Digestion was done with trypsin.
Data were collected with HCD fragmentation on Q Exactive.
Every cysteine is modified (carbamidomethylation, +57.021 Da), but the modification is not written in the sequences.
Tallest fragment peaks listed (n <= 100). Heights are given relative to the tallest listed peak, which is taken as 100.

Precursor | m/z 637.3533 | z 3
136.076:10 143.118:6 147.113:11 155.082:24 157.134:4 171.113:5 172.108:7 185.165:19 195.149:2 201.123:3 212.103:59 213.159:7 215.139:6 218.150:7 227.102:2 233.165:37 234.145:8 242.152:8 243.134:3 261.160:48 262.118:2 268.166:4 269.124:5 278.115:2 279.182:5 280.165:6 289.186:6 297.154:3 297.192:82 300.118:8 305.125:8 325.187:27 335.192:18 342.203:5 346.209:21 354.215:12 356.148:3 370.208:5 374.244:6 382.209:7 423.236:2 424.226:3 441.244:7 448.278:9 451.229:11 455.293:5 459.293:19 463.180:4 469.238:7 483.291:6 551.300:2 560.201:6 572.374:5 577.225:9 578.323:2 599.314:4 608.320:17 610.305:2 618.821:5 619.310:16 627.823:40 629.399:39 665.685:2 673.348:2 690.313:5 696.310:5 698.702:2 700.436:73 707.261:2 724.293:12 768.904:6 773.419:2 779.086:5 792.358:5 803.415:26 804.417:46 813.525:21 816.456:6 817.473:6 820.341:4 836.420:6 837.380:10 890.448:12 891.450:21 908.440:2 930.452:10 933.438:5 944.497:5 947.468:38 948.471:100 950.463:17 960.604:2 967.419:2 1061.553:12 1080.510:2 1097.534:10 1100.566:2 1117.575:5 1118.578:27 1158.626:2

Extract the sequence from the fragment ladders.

In neutral form, the 3+ precursor at m/z 637.3533 has a mass of 1909.038 Da.

Reading the y ions from the C-terminus, with water plus a proton (19.018) as the start:
y1 147.113: +128.095 = K
y2 218.150: +71.037 = A
y3 289.186: +71.036 = A
y4 346.209: +57.023 = G
y5 459.293: +113.084 = L/I
y6 572.374: +113.081 = L/I
y7 629.399: +57.025 = G
y8 700.436: +71.037 = A
y9 813.525: +113.089 = L/I
MH+ exceeds the last y ion by 1096.52, corresponding to residues not identified by this step

The b series is read from the N-terminus and starts from a proton (1.007):
b2 261.160: +260.153 = a gap (could be F + L/I, in either order)
b3 374.244: +113.084 = L/I
b(n) 673.348: +299.104 = residues not identified by this step
b(n) 836.420: +163.072 = Y
b(n) 950.463: +114.043 = N
b(n) 1097.534: +147.071 = F

What the steps support is {260.153}L{299.104}YNFLAGLLGAAK; they leave the rest open. Read L as L or I.

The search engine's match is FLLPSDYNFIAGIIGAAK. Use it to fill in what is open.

- FL: calculated 260.152, observed 260.153
- PSD: calculated 299.112, observed 299.104
Total: 1909.035 Da calculated, 1909.038 Da from the precursor.

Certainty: very high, 99%
What each peak is:
147.113 y1
218.150 y2
289.186 y3
346.209 y4
459.293 y5
572.374 y6
629.399 y7
700.436 y8
813.525 y9
768.904 y15++
261.160 b2
374.244 b3
673.348 b6
836.420 b7
950.463 b8
1097.534 b9
201.123 y2-NH3
933.438 b8-NH3
1080.510 b9-NH3
233.165 a2
242.152 internal IAG
300.118 internal PSD
463.180 internal PSDY
577.225 internal PSDYN
724.293 internal PSDYNF
136.076 imm(Y)